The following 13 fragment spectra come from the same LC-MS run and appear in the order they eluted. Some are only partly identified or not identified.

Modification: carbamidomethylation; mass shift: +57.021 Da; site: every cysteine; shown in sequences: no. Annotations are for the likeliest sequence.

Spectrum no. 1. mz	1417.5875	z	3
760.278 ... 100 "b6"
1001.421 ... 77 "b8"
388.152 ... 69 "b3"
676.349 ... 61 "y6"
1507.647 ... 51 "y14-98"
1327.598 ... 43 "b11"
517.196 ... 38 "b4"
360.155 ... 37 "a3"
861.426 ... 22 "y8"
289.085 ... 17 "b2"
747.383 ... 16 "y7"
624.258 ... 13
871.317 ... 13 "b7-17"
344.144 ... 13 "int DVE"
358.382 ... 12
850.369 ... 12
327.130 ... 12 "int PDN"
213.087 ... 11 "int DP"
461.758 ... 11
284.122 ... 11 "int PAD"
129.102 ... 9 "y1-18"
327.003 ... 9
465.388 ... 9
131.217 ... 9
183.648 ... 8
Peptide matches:
  [+42.0106]-MDVENEQILNVNPADPDNLS[+79.9663]DSLFS[+79.9663]GDEENAGTEEIK - low
  [+42.0106]-MDVENEQILNVNPADPDNLSDS[+79.9663]LFS[+79.9663]GDEENAGTEEIK - very low
The doubt is over which residue is modified.

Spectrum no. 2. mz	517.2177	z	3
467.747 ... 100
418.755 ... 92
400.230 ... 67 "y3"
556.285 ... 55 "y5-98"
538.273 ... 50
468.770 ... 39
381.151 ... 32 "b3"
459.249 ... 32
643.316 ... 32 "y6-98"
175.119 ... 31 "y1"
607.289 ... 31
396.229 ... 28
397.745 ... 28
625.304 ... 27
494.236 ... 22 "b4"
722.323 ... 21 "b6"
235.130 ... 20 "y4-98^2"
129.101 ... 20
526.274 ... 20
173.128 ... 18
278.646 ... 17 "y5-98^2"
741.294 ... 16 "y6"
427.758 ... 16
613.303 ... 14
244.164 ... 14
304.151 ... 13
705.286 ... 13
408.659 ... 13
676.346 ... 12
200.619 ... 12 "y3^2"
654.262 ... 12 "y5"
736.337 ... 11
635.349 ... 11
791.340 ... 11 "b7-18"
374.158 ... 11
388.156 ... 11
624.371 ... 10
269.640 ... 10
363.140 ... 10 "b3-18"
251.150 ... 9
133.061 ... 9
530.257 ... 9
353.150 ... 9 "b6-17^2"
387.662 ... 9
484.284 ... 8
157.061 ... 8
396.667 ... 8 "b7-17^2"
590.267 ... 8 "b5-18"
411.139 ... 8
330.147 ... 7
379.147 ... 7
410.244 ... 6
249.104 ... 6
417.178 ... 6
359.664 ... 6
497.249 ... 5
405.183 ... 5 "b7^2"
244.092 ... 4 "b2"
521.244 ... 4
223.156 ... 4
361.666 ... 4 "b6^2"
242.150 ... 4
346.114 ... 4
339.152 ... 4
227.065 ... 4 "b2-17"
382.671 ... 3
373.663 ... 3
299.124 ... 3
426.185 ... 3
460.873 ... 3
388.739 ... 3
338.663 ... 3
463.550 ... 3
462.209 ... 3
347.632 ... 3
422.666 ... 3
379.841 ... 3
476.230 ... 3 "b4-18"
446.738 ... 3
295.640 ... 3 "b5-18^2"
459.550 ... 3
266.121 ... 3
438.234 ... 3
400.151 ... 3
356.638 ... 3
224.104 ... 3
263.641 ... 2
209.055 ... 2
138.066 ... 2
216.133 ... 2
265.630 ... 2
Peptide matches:
  DQHLNNSSSS[+79.9663]PQR - very high

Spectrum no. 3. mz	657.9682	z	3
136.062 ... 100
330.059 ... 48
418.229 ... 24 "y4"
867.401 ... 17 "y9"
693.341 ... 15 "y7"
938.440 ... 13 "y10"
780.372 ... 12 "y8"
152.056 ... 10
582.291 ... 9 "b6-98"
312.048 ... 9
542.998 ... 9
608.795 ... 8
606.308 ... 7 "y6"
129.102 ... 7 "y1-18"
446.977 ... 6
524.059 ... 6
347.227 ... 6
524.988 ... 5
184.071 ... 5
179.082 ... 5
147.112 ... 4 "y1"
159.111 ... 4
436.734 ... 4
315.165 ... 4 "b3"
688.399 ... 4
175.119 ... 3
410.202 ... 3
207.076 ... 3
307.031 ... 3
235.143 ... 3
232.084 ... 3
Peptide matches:
  KDAPTS[+79.9663]PASVASSSSTPSSK - moderate
  KDAPT[+79.9663]SPASVASSSSTPSSK - very low
  KDAPTSPAS[+79.9663]VASSSSTPSSK - very low
The doubt is over which residue is modified.

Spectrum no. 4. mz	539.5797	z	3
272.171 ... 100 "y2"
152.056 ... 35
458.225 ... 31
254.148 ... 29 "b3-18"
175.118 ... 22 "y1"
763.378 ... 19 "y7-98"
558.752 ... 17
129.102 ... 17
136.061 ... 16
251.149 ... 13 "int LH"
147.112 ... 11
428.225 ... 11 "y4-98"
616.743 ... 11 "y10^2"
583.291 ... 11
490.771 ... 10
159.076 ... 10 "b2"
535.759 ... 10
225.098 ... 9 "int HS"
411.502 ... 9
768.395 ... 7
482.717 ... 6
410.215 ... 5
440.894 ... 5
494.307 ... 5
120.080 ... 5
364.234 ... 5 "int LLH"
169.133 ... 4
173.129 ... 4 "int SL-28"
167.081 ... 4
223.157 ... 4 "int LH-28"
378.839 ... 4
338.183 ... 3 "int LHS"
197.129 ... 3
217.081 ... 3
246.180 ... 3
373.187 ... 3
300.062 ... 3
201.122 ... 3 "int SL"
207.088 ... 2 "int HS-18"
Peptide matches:
  ASLLHSM[+15.9949]PTHSS[+79.9663]PR - moderate
  ASLLHSM[+15.9949]PT[+79.9663]HSSPR - very low
  ASLLHSM[+15.9949]PTHS[+79.9663]SPR - very low
The doubt is over which residue is modified.

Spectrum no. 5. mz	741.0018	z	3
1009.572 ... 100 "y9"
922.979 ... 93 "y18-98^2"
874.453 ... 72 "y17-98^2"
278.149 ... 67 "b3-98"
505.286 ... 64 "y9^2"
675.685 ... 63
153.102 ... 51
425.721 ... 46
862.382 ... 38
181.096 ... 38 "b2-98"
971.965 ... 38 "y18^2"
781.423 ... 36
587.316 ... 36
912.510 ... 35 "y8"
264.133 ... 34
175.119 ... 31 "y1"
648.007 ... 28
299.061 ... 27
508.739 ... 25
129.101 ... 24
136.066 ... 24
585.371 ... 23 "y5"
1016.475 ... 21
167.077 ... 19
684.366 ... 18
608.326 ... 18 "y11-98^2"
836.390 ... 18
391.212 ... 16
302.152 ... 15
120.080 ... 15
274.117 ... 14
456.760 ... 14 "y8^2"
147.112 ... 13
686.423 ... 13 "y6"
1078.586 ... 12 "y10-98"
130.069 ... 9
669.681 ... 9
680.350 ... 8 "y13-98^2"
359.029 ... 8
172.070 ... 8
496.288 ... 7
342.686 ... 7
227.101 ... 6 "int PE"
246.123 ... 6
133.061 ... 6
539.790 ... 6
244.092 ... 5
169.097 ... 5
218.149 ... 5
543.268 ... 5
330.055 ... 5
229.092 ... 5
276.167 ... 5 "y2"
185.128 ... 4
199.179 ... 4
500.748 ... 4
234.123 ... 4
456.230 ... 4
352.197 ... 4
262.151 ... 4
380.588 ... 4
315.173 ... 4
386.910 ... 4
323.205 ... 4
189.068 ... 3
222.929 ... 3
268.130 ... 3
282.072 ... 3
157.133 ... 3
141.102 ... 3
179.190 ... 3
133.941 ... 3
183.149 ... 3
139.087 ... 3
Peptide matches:
  T[+79.9663]PPSTTVGSHS[+79.9663]PPETPVLTR - very high

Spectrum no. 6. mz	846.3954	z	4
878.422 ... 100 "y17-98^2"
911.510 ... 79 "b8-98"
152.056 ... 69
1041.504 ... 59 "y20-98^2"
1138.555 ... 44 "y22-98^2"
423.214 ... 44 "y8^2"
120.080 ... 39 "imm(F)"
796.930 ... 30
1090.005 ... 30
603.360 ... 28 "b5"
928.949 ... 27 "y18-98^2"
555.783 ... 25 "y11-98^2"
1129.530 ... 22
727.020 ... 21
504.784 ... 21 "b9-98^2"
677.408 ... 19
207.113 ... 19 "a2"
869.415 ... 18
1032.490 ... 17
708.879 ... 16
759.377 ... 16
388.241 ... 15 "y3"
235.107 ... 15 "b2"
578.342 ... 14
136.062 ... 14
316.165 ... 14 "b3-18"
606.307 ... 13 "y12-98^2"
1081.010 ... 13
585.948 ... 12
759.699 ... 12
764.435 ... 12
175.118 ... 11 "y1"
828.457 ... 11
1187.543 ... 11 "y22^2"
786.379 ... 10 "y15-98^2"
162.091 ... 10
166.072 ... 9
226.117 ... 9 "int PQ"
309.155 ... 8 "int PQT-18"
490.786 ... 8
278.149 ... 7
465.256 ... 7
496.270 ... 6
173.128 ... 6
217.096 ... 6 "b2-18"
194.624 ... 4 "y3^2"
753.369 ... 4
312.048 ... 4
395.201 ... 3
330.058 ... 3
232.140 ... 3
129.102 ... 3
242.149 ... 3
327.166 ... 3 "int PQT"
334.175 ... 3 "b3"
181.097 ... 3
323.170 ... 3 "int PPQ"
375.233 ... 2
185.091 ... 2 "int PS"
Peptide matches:
  FSVIRPQT[+79.9663]PPPQTPSSCLTPVS[+79.9663]PGTSDGRR - high
  FSVIRPQT[+79.9663]PPPQTPSSCLT[+79.9663]PVSPGTSDGRR - very low
The doubt is over which residue is modified.

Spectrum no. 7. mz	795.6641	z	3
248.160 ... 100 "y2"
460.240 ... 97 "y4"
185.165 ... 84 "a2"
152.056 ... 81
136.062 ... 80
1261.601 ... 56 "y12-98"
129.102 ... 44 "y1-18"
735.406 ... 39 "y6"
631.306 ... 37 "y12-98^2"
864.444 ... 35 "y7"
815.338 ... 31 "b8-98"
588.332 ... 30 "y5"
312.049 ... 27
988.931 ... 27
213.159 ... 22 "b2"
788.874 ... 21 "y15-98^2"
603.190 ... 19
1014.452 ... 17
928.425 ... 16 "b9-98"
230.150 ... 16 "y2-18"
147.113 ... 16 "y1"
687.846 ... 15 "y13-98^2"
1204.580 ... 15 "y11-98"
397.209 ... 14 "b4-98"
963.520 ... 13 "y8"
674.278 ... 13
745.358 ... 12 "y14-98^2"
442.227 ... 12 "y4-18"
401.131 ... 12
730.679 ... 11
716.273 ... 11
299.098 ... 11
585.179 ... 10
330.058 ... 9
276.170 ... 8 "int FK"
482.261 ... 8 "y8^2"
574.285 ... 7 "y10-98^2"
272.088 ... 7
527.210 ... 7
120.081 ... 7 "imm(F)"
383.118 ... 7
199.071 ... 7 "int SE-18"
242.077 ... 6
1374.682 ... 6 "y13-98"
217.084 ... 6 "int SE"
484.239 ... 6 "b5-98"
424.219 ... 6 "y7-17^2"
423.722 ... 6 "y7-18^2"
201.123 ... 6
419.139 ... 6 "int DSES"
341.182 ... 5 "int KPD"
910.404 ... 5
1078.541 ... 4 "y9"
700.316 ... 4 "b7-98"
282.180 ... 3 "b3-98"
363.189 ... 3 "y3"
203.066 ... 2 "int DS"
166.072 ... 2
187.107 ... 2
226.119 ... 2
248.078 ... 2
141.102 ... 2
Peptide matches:
  VIS[+79.9663]DSESDIGGS[+79.9663]DVEFKPDTK - moderate
  VISDS[+79.9663]ESDIGGS[+79.9663]DVEFKPDTK - very low
The doubt is over which residue is modified.

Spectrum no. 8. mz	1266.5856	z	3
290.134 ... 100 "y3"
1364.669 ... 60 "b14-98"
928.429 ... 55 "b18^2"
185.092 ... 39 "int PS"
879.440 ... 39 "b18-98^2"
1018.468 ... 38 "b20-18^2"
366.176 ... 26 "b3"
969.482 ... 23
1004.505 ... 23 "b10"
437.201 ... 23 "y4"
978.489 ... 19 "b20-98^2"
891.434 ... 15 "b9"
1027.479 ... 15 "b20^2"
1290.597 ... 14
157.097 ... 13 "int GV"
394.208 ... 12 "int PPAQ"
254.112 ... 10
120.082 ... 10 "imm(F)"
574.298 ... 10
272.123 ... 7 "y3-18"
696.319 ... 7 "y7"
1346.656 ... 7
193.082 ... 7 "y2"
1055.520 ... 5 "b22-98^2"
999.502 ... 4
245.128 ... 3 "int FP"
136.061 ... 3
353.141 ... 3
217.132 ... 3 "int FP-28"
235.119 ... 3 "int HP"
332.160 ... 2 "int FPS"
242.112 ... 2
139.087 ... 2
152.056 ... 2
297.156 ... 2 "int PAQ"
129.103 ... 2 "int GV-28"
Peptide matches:
  VEHPNGTGVLGPHS[+79.9663]PPAQPTPGPPDNTLQETGTFPSS - high

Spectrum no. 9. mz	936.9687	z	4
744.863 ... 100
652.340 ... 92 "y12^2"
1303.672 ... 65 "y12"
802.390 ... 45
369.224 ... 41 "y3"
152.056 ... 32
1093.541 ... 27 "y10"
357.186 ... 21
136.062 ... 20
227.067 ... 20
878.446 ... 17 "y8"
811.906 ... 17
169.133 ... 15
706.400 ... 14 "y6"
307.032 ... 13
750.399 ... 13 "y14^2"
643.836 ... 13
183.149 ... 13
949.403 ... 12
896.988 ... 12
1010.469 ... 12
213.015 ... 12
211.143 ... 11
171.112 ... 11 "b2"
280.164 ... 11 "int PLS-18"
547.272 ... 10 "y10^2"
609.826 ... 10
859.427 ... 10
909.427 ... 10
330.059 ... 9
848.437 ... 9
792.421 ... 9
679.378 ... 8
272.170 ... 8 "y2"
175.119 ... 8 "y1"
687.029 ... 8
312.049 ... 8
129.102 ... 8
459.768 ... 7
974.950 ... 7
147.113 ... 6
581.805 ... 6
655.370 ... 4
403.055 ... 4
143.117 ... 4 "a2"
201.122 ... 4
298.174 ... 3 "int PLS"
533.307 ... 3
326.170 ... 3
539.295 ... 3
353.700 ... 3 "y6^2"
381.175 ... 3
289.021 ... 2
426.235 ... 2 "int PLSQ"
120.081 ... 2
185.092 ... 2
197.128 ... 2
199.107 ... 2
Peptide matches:
  VAS[+79.9663]PLSPTSLTHTSRPPAALT[+79.9663]PVPLSQGDLSHPPR - very low
  VASPLS[+79.9663]PTSLTHTSRPPAALT[+79.9663]PVPLSQGDLSHPPR - very low
  VAS[+79.9663]PLS[+79.9663]PTSLTHTSRPPAALTPVPLSQGDLSHPPR - very low
The doubt is over which residue is modified.

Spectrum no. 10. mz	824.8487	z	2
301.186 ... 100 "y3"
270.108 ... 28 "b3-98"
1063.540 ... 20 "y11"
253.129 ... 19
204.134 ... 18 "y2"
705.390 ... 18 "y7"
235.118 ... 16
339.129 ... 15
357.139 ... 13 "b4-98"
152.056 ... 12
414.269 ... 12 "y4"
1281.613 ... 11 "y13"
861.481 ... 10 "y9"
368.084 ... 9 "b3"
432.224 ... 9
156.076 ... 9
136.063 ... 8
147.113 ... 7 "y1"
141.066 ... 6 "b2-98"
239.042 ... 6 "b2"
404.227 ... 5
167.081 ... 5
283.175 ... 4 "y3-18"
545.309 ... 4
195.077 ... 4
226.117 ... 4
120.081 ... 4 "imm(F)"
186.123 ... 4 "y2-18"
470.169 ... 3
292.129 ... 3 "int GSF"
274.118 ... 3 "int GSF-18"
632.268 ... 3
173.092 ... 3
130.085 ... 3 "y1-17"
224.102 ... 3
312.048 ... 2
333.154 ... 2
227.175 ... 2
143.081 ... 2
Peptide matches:
  S[+79.9663]AESMSDGVGSFLPGK - very high

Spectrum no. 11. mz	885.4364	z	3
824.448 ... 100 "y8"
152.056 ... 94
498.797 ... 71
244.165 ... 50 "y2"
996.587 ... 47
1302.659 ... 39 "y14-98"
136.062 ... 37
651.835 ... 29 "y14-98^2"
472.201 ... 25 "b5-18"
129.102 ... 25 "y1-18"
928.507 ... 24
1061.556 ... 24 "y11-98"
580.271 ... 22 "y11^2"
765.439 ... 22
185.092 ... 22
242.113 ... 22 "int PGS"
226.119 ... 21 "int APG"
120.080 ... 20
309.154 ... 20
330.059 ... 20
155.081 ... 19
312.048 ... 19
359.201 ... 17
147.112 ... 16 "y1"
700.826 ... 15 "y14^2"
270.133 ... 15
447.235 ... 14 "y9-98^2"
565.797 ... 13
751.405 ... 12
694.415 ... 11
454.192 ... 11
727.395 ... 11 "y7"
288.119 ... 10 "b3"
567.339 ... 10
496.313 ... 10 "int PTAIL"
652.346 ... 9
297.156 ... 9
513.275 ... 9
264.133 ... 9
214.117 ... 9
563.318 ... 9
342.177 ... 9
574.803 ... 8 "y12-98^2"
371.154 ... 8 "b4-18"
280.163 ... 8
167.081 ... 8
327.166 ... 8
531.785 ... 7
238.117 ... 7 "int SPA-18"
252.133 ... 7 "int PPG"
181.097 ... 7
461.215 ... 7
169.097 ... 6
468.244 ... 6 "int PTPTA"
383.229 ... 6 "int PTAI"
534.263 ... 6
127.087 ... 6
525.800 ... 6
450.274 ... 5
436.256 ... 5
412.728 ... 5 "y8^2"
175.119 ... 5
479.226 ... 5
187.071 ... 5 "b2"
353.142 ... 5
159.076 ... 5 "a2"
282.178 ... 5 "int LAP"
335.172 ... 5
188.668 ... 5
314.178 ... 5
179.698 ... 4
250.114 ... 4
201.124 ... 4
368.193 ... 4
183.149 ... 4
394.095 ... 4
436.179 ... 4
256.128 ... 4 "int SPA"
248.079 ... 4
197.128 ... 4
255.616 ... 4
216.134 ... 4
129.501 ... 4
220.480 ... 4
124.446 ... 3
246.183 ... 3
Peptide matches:
  ADTTTPTPTAILAPGSPAS[+79.9663]PPGSLEPK - high

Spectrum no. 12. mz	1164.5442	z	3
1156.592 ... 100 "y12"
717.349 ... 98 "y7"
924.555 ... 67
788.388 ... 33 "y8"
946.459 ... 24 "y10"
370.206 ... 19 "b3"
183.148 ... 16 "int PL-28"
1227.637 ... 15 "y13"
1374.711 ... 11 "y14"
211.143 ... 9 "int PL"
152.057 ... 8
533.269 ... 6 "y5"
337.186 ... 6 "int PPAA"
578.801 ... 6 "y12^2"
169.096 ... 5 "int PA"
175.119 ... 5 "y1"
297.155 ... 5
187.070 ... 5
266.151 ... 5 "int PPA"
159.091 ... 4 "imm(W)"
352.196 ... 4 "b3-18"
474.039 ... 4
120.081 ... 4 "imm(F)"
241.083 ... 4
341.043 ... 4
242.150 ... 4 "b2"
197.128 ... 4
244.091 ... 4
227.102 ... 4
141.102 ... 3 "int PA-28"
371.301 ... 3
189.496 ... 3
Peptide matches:
  QLQPPAAPS[+79.9663]PQSYGSPASWSFAPLSAAPSPSSSR - very low
  QLQPPAAPSPQSYGS[+79.9663]PASWSFAPLSAAPSPSSSR - very low
  QLQPPAAPSPQSY[+79.9663]GSPASWSFAPLSAAPSPSSSR - very low
  QLQPPAAPSPQSYGSPAS[+79.9663]WSFAPLSAAPSPSSSR - very low
The doubt is over which residue is modified.

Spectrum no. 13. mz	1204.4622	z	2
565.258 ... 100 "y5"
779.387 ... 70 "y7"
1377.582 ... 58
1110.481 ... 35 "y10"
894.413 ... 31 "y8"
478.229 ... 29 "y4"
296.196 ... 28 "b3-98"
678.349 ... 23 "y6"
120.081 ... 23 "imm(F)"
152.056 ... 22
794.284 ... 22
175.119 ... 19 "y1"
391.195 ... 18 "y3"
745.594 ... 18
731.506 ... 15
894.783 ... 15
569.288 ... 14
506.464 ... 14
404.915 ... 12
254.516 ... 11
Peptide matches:
  LS[+79.9663]LFSDGDS[+79.9663]SESEDTLSSSER - very low
  LSLFS[+79.9663]DGDS[+79.9663]SESEDTLSSSER - very low
  LS[+79.9663]LFS[+79.9663]DGDSSESEDTLSSSER - very low
  LSLFSDGDS[+79.9663]S[+79.9663]ESEDTLSSSER - very low
The doubt is over which residue is modified.

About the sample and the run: organism=Homo sapiens. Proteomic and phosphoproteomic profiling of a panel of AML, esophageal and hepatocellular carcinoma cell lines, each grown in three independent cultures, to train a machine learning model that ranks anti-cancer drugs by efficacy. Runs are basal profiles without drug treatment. Conditions of this sample: material: cancer cell line. Digestion was done with trypsin. Acquisition was done on Q Exactive Plus.